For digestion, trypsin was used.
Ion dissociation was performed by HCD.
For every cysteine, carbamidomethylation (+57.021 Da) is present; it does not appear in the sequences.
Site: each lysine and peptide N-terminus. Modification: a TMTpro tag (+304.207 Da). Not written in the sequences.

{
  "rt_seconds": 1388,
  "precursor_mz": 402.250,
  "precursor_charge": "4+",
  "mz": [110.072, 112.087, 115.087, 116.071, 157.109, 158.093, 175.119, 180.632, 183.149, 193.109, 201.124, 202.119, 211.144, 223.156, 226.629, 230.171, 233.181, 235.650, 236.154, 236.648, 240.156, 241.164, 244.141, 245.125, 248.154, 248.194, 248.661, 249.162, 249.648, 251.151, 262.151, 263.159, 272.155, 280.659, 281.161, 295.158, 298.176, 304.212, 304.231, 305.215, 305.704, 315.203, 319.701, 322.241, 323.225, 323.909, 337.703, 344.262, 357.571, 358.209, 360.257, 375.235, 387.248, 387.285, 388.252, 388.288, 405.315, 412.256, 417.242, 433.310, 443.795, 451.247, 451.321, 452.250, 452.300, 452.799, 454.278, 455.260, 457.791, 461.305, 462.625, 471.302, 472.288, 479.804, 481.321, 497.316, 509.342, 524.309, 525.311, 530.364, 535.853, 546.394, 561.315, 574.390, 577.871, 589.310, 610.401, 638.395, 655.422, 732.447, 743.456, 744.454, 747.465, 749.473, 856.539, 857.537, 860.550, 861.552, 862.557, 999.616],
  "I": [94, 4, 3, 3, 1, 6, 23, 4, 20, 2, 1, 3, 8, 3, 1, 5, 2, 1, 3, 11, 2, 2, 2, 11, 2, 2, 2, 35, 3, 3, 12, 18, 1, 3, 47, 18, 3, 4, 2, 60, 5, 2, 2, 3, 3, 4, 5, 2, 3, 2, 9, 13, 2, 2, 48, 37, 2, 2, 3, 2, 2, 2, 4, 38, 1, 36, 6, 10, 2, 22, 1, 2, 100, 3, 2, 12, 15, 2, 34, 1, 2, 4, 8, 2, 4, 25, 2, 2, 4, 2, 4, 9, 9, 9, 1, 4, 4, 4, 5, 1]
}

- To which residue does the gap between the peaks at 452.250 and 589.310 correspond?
  Measured gap 137.060 versus residue mass 137.059: a match to histidine (H).

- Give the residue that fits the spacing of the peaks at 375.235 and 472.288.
  Subtraction gives 97.053, which matches the residue mass of proline (P) (97.053).

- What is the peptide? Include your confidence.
  M(+15.99)HLKPISR (high)

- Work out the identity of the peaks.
    175.12 y1
  262.15 y2
  375.24 y3
  472.29 y4
  236.65 y4++
  452.80 y5++
  509.34 y6++
  577.87 y7++
  452.25 b1
  589.31 b2
  295.16 b2++
  157.11 y1-H2O
  158.09 y1-NH3
  244.14 y2-H2O
  245.13 y2-NH3
  358.21 y3-NH3
  454.28 y4-H2O
  455.26 y4-NH3
  443.80 y5-H2O++
  525.31 b2-CH4SO
  638.40 b3-CH4SO
  561.32 a2
  183.15 internal PI-CO
  201.12 internal IS
  211.14 internal PI
  223.16 internal HL-CO
  251.15 internal HL
  298.18 internal PIS
  530.36 internal KP
  546.39 internal LK
  110.07 imm. H
  112.09 imm. R-NH3
  305.22 tag ion

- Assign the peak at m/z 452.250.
  At m/z 452.250 the ion is b1, which denotes the first residue (M), charge 1+.

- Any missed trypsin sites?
  Zero.

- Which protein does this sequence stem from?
  Splicing factor U2AF 35 kDa subunit (U2AF1, Q01081, Homo sapiens), residues 172 to 179.

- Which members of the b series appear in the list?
  b1 and b2.